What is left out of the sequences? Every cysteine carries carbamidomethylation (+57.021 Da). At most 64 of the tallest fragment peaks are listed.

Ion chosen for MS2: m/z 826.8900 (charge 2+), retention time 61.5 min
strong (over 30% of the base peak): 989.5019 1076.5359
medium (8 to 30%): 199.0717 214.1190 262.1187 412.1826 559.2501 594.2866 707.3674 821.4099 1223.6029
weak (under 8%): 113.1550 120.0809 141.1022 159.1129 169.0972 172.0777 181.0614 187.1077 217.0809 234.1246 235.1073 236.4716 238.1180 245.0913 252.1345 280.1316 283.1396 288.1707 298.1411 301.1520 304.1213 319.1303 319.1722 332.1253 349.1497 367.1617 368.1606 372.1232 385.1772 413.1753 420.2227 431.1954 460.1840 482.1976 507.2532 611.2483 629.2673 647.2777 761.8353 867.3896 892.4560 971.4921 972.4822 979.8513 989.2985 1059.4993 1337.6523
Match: ESVNFSPANLSSTGSR
How sure: 90%
PTMs: none
Calculated monoisotopic mass: 1651.7802 Da
Mass error: -8.9 ppm
Backbone bonds with an ion: 12 of 15
Protein: HAUS augmin-like complex subunit 1 (HAUS1, Q96CS2)
Location: 78-93
Organism: Homo sapiens
Measured neutral mass: 1651.765 Da
Peak identities:
| m/z | ion |
|---|---|
| 120.0809 | Imm-F |
| 141.1022 | int(PA-CO) |
| 159.1129 | int(SV-CO) |
| 169.0972 | int(PA) |
| 187.1077 | int(SV) |
| 199.0717 | b2-H2O |
| 214.1190 | int(VN) |
| 217.0809 | b2 |
| 234.1246 | int(NF-CO) |
| 235.1073 | int(FS) |
| 262.1187 | int(NF) |
| 283.1396 | int(PAN) |
| 298.1411 | b3-H2O |
| 301.1520 | int(SVN) |
| 319.1722 | y3 |
| 349.1497 | int(NFS) |
| 412.1826 | b4-H2O |
| 420.2227 | y4 |
| 507.2532 | y5 |
| 559.2501 | b5-H2O |
| 594.2866 | y6 |
| 647.2777 | b6-NH3 |
| 707.3674 | y7 |
| 821.4099 | y8 |
| 892.4560 | y9 |
| 971.4921 | y10-H2O |
| 972.4822 | y10-NH3 |
| 989.5019 | y10 |
| 1059.4993 | b10 |
| 1076.5359 | y11 |
| 1223.6029 | y12 |
| 1337.6523 | y13 |

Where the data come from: Species sampled: Homo sapiens. How were the ions fragmented? By HCD.